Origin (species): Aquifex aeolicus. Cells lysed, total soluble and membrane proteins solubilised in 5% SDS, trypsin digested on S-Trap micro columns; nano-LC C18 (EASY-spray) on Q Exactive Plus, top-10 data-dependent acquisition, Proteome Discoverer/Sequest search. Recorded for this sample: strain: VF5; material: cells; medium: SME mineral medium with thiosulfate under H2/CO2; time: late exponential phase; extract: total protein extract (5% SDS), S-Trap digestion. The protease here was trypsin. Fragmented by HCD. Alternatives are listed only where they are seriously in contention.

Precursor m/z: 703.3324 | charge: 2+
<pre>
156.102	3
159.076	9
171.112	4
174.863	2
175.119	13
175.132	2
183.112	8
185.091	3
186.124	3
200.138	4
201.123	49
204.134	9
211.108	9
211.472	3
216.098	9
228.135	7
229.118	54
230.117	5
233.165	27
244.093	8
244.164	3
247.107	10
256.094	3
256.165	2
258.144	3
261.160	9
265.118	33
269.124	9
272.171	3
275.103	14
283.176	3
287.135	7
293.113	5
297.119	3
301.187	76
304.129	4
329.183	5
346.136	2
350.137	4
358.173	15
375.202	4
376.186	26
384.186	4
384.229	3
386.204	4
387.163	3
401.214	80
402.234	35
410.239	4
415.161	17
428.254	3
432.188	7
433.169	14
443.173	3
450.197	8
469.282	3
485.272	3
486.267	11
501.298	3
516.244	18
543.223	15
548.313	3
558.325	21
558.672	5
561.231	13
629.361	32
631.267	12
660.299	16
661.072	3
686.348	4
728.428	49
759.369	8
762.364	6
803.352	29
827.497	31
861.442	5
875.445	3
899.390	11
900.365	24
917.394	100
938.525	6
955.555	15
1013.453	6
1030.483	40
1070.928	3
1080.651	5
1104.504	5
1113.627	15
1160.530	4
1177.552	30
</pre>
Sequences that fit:
#1 EVFINTADDPER [0.99]
Theoretical neutral mass: 1404.6521 Da; Mass error: -1.3 ppm; Explained intensity: 50%; Bonds covered: 8 of 11; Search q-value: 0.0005; Protein match: Probable S-adenosylmethionine synthase (mat, O67275); Position in protein: 253-264; Taxon: Aquifex aeolicus; Specificity: one end was not made by the enzyme
Identified fragments:
mz,ion
175.119,y1
200.138,int. IN-CO
201.123,a2
211.108,b2-H2O
216.098,int. NT
228.135,int. IN
229.118,b2
233.165,int. FI-CO
261.160,int. FI
287.135,y2-NH3
329.183,int. INT
358.173,b3-H2O
375.202,int. FIN
376.186,b3
384.186,y3-NH3
401.214,y3
450.197,y8-H2O²⁺
516.244,y4
631.267,y5
686.348,b6-H2O
803.352,y7
899.390,y8-H2O
900.365,y8-NH3
917.394,y8
1013.453,y9-NH3
1030.483,y9
1160.530,y10-NH3
1177.552,y10